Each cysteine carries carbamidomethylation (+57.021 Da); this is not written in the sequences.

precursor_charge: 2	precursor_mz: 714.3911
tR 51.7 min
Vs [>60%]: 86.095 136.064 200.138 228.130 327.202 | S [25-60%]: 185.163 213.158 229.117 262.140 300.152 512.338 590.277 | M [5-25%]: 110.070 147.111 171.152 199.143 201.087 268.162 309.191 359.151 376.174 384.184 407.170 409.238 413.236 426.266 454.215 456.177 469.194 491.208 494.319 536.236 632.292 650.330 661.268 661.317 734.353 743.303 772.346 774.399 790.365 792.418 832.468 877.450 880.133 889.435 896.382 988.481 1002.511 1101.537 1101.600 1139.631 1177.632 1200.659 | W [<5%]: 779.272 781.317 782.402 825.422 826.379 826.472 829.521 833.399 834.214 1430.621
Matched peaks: 147.111 [y1 +K], 262.140 [y2 +D], 376.174 [y3 +N], 491.208 [y4 +D], 590.277 [y5 +V], 661.317 [y6 +A], 790.365 [y7 +E], 889.435 [y8 +V], 1002.511 [y9 +L], 1101.600 [y10 +V], 1200.659 [y11 +V], 228.130 [b2 +NL], 327.202 [b3 +V], 426.266 [b4 +V], 359.151 [y3-NH3], 772.346 [y7-H2O], 309.191 [b3-H2O], 409.238 [b4-NH3], 200.138 [a2], 171.152 [int. VV-CO], 185.163 [int. LV-CO], 199.143 [int. VV], 201.087 [int. EA], 213.158 [int. LV], 229.117 [int. VE], 300.152 [int. VEA], 413.236 [int. LVEA], 86.095 [immonium L/I]
Peptide call: NLVVLVEAVDNDK (prob. 99%)
Mods: none; Intensity explained: 71%; Bond coverage: 11 of 12; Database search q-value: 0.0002; Precursor neutral mass: 1426.768 Da; Residues whose order the peaks leave open: N1-L2

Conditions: For digestion, trypsin was used.